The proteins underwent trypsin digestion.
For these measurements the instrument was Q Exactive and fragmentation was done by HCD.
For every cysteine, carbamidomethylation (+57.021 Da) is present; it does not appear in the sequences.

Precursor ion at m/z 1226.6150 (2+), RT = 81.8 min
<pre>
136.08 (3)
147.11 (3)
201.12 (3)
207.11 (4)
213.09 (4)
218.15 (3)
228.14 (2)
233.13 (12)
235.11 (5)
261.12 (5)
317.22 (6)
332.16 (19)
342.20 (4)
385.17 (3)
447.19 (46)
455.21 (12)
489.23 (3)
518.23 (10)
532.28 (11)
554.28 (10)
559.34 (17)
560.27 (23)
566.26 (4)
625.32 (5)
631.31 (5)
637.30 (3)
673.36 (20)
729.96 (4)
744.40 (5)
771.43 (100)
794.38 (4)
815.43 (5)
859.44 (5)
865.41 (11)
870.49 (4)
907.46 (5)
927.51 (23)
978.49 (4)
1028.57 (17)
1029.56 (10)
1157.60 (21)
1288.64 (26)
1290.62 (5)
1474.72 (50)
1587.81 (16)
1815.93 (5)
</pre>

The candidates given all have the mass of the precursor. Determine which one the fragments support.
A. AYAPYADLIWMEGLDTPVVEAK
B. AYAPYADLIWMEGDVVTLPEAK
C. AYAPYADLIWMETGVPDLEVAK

Choice C (AYAPYADLIWMETGVPDLEVAK).

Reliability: 0.99
Fragment annotation:
- y7, 771.43
- y13, 1474.72
- int. PYAD, 447.19
- y12, 1288.64
- int. PYADL, 560.27
- y9, 927.51
- y11, 1157.60
- int. PYADLI, 673.36
- int. YAP, 332.16
- y10, 1028.57
- y5, 559.34
- y14, 1587.81
- int. PDLE, 455.21
- int. PY-CO, 233.13
- b8, 865.41
- int. PDLEV, 554.28
- y3, 317.22
- int. PY, 261.12
- b2, 235.11
- int. PDLEVA, 625.32
- y16, 1815.93
- y8, 870.49
- b9, 978.49
- int. DLI, 342.20
- a2, 207.11
- int. PD, 213.09
- b5, 566.26
- b6, 637.30
- immonium Y, 136.08
- y2-NH3, 201.12
- y1, 147.11
- y2, 218.15